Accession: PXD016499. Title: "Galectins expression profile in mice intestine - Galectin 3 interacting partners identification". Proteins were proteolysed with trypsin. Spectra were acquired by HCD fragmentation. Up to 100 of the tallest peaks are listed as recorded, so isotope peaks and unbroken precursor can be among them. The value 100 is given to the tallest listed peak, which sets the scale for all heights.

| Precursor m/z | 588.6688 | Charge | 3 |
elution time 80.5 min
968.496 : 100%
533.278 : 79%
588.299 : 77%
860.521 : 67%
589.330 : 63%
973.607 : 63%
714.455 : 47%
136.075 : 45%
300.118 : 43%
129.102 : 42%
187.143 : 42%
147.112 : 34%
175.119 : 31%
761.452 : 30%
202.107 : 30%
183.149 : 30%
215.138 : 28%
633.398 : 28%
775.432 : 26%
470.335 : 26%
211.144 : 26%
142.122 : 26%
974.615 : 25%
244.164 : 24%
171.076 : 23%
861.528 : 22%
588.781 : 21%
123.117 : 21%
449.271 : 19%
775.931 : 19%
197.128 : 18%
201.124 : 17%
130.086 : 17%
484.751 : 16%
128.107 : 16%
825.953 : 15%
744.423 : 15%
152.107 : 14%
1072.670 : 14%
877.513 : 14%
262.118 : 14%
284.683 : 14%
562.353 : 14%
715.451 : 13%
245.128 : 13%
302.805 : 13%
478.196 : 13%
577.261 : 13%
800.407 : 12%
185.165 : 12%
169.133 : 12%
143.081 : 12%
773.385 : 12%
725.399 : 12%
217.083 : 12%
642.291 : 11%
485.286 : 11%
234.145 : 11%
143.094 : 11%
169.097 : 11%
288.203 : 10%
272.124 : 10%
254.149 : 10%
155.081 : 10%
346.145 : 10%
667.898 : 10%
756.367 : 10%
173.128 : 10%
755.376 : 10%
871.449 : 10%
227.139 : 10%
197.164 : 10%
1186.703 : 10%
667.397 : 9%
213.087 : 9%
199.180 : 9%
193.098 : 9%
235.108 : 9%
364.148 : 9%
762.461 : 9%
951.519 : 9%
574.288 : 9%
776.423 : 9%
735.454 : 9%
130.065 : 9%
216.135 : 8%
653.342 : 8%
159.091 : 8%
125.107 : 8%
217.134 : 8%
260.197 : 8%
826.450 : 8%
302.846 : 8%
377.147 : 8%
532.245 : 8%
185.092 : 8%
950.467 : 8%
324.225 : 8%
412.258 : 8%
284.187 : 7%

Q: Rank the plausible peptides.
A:
- LTTDFNVIVQALSKSK [almost certain]

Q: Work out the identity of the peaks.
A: y1 (147.112); y2 (234.145); y4 (449.271); y5 (562.353); y6 (633.398); y7 (761.452); y8 (860.521); y9 (973.607); y10 (1072.670); y11 (1186.703); y12++ (667.397); y14++ (775.432); y15++ (825.953); b2 (215.138); y1-H2O (129.102); y1-NH3 (130.086); y2-H2O (216.135); y7-NH3 (744.423); b2-H2O (197.128); b7-H2O (773.385); a2 (187.143); TDF internal (364.148); DFN internal (377.147); TDFN internal (478.196); y12++ 13C (667.898); y7 13C (762.461); y14++ 13C (775.931); y15++ 13C (826.450); y8 13C (861.528); y9 13C (974.615)

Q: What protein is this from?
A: Lupus La protein homolog (Ssb, P32067), residues 61 to 76.

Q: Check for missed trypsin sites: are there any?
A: Yes, 1; the enzyme did not cut after K14.

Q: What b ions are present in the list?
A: b2.